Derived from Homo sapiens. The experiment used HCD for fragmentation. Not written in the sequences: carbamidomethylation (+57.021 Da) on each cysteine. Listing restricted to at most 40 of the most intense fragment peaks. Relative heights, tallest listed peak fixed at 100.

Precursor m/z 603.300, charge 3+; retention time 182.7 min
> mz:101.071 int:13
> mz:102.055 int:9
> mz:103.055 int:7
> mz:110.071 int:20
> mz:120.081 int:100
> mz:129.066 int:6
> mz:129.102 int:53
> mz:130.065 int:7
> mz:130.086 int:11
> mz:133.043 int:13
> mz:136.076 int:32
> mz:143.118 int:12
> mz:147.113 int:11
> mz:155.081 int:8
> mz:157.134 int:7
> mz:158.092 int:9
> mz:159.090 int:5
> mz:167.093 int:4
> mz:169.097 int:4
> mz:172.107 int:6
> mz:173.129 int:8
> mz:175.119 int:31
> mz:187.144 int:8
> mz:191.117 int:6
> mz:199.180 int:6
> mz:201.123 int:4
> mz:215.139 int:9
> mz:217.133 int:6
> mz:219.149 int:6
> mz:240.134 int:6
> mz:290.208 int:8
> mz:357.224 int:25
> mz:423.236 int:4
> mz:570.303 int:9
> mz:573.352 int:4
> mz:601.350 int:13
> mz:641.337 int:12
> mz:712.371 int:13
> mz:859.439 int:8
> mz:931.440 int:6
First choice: RTVPFCSTFAAFFTR (highly likely)
Molecular formula: C84H122N22O21S
Bonds covered: 8 of 14
Taxon: Homo sapiens
Ion assignments: 175.119: y1+, 423.236: y3+, 570.303: y4+, 641.337: y5+, 712.371: y6+, 859.439: y7+, 357.224: b3+, 601.350: b5+, 158.092: y1-NH3+, 931.440: b8-H2O+, 573.352: a5+, 173.129: int. TV-CO, 201.123: int. TV, 120.081: Imm-F, 133.043: Imm-C(cam)